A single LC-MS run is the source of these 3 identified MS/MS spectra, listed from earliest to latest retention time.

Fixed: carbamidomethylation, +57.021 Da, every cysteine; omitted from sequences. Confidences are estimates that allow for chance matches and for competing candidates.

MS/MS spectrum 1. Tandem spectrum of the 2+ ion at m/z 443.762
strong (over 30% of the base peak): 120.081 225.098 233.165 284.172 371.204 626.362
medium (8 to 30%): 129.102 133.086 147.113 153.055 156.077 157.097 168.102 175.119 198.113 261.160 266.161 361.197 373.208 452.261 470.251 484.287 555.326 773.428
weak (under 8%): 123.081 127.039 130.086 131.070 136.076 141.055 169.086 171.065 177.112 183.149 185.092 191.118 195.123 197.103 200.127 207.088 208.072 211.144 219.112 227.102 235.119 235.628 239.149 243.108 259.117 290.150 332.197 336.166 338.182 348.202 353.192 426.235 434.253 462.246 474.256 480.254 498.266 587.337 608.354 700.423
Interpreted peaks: y1 +K at 147.113, y2 +H at 284.172, y3 +S at 371.204, y4 +I at 484.287, y5 +A at 555.326, y6 +A at 626.362, y7 +F at 773.428, b2 +LF at 261.160, b3 +A at 332.197, y1-H2O at 129.102, y1-NH3 at 130.086, y2-H2O at 266.161, y3-H2O at 353.192, y6-H2O at 608.354, a2 at 233.165, internal FA-CO at 191.118, internal SH-CO at 197.103, internal SH-H2O at 207.088, internal FA at 219.112, internal SH at 225.098, internal FAA at 290.150, internal ISH at 338.182, immonium F at 120.081
Matches:
1. LFAAISHK, probability 0.99
Mods: none
Chemical formula: C42H67N11O10
Termini: one end was not made by the enzyme
Order not shown by the fragments: none

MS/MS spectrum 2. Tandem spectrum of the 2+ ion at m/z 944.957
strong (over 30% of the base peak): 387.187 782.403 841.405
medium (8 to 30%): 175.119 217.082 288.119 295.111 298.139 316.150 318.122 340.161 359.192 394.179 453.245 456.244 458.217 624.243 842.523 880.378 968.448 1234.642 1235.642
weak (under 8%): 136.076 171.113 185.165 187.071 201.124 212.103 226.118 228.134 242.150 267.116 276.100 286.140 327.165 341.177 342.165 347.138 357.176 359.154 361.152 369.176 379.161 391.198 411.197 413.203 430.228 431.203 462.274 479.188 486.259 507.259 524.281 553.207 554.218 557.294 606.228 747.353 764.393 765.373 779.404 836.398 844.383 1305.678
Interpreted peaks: y4 at 554.218, y7 +PQT at 880.378, b2 +VT at 201.124, b3 +D at 316.150, b4 +A at 387.187, b5 +V at 486.259, b6 +A at 557.294, b12 at 1234.642, y3-H3PO4 at 359.192, y4-H3PO4 at 456.244, y7-H3PO4 at 782.403, y12-H3PO4 at 1305.678, b3-H2O at 298.139, b4-H2O at 369.176, internal AVA at 242.150, internal DAV at 286.140, internal TDA at 288.119, internal PQT at 327.165, internal PNQ at 340.161, internal DAVA at 357.176, internal APNQ at 411.197, internal PNQL at 453.245, b12 isotope at 1235.642
Matches:
1. VTDAVAPNQLPQTPT[Phospho]EK, probability 0.90
Mods: phosphorylation on T15
Chemical formula: C78H130N21O31P
Order not shown by the fragments: V1-T2, P7-L10, P11-Q12, P14-K17

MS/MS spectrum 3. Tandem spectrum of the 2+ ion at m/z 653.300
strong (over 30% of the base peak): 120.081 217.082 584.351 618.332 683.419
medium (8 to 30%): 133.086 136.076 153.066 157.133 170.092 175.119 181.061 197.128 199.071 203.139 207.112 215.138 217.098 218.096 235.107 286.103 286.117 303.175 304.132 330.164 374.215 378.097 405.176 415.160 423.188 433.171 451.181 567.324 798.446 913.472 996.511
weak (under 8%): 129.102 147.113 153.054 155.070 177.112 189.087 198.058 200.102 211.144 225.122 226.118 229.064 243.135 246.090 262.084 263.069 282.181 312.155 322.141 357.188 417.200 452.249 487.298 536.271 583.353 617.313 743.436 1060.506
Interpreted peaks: y1 +R at 175.119, y2 +Q at 303.175, y3 +A at 374.215, y4 +L at 487.298, y5 +P at 584.351, y6 +V at 683.419, y7 +D at 798.446, y8 +D at 913.472, y9 +M[Oxidation] at 1060.506, b2 +NM at 246.090, y3-NH3 at 357.188, y5-NH3 at 567.324, y9-CH4SO at 996.511, b2-NH3 at 229.064, a2 at 218.096, internal PLA at 282.181, internal DVP at 312.155, internal M[Oxidation]DD at 378.097
Matches:
1. NMM[Oxidation]DDVPLAQR, probability 0.99
Mods: oxidation on M3
Chemical formula: C52H88N16O19S2
Termini: one end was not made by the enzyme
Order not shown by the fragments: N1-M2

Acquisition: Taxonomy: Arabidopsis thaliana. Experimental condition: material: recombinant GST-RCD1 protein; treatment: in vitro kinase assay with GST-PPK1; extract: TiO2 phosphopeptide enrichment. Proteolysis: trypsin. The measurements used Q Exactive HF as the mass spectrometer and HCD for fragmentation.